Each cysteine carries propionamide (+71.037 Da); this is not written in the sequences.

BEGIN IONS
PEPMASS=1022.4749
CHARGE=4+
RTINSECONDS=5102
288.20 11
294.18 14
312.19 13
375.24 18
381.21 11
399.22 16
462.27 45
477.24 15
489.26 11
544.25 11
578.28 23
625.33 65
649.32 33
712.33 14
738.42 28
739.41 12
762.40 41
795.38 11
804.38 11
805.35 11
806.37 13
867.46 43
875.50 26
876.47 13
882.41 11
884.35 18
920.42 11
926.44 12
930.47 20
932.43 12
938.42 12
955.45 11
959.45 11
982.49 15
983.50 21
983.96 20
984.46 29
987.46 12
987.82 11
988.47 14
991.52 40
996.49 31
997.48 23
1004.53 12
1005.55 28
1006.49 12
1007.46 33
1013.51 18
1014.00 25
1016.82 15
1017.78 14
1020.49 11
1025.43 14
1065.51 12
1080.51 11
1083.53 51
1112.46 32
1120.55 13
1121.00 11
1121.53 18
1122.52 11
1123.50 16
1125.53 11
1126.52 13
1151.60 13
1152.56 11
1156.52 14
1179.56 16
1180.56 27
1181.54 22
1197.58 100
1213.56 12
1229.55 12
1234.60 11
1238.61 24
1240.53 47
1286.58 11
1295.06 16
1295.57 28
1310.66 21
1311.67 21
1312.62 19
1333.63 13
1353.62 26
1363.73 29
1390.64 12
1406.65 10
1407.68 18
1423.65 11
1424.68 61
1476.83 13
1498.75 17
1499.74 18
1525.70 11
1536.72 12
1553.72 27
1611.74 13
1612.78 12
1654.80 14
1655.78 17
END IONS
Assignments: y10 1197.58, y5 625.33, y12 1424.68, y9 1083.53, y4 462.27, y7 867.46, y8 996.49, y6 738.42, y10-NH3 1180.56, y13 1553.72, y20-NH3 2+ 1181.54, y11 isotope 1311.67, y11 1310.66, y3 375.24, y12-NH3 1407.68, b4 399.22, y10-H2O 1179.56, int(PLT-H2O) 294.18, y14 1654.80, b16 1611.74, b16 2+ 806.37, int(PLT) 312.19, y13-NH3 1536.72, y9-H2O 1065.51, y21-H2O 2+ 1229.55, b20 2+ 1020.49, int(PSMLD) 544.25, b9-NH3 882.41, b4-H2O 381.21, y2 288.20
Call: TSPLTSPTNCSHGGLSPSMLDYDTENLNSEEIYSSLR [probable]
Formula: C171H268N46O66S2 | Precursor error: +5.7 ppm | Share of listed intensity explained: 39% | Bonds covered: 16 of 36 | Neutral mass: 4085.870 Da | Residues whose order the peaks leave open: T1-L4, T5-S16, P17-L20, D21-D23, L36-R37

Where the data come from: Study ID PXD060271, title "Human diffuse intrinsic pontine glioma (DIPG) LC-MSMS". Source species: Homo sapiens. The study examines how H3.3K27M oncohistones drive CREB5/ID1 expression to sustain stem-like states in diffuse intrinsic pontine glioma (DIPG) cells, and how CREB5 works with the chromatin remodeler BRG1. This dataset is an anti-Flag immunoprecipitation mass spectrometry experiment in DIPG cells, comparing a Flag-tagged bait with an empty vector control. Cleaved with trypsin. Instrument: Q Exactive HF; fragmentation: HCD.